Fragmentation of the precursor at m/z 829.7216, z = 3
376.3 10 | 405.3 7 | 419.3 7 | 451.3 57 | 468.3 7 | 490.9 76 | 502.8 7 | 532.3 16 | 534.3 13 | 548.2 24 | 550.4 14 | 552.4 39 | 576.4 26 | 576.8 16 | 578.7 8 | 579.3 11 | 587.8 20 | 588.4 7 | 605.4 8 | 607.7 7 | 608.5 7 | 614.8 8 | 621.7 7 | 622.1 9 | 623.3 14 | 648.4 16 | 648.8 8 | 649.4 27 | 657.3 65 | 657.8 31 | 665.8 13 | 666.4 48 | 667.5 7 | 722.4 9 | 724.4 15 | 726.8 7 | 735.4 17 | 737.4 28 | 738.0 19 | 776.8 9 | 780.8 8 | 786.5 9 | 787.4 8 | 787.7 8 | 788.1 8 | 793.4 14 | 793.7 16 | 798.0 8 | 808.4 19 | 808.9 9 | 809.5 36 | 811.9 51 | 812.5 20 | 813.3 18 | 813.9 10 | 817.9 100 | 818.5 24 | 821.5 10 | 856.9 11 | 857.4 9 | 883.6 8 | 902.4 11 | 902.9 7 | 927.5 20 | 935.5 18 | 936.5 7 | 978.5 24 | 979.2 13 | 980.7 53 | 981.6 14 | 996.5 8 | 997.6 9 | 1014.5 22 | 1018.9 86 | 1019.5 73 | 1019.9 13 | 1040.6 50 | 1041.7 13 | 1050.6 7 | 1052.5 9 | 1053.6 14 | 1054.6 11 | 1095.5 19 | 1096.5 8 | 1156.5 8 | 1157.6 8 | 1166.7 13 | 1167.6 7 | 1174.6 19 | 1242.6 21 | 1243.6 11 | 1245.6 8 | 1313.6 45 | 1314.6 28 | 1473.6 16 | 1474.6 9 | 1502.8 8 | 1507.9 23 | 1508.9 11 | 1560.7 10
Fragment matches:
451.3: y1
552.4: y2
666.4: y3
927.5: y5
1014.5: y6
1174.6: y7
587.8: y7++
1245.6: y8
623.3: y8++
776.8: y10++
883.6: y12++
376.3: b1
722.4: b3
821.5: b4
935.5: b5
468.3: b5++
1095.5: b6
1242.6: b7
622.1: b7++
1313.6: b8
657.3: b8++
1473.6: b9
737.4: b9++
1560.7: b10
780.8: b10++
1018.9: b14++
649.4: y3-NH3
808.4: y4-H2O
809.5: y4-NH3
996.5: y6-H2O
1156.5: y7-H2O
902.4: b12-H2O++
793.4: a4
534.3: a2 or y2-H2O
648.4: y3-H2O or b8-H2O++
667.5: y3 isotope
936.5: b5 isotope
1096.5: b6 isotope
1243.6: b7 isotope
1314.6: b8 isotope
1474.6: b9 isotope
Interpretation: (tmtpro)-AWC(cam)VNC(cam)FAC(cam)STC(cam)NTK(tmtpro) - almost certain
PTMs: a TMTpro tag on the N-terminus, carbamidomethylation on C3, carbamidomethylation on C6, carbamidomethylation on C9, carbamidomethylation on C12 and a TMTpro tag on K15 | Elemental formula: C92[13C]14H165N25[15N]4O31S4 | Theoretical neutral mass: 2486.1460 Da | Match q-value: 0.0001 | From protein: LIM and senescent cell antigen-like-containing domain protein 1 (LIMS1, P48059) | Organism: Homo sapiens | Residues whose order the peaks leave open: W2-C3, T11-C12

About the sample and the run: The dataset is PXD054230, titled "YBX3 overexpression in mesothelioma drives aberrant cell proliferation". organism=Homo sapiens. The study examines changes in RNA-binding proteins in malignant pleural mesothelioma using orthogonal organic phase separation (OOPS). Interfaces (RNA-bound proteins) and inputs (total proteome) of three patient-derived mesothelioma cell lines and healthy primary control cells grown under standard conditions were TMT-multiplexed and analysed, with each deposited result covering all cell lines. Conditions of this sample: material: cultured cells; mixed conditions: mesothelioma patient-derived cell lines 7T, 8T, 13T and healthy primary control cells. enzyme=trypsin. Recorded with CID fragmentation (instrument: Orbitrap Fusion Lumos). Fragment masses are of low resolution, good to about 0.5 m/z.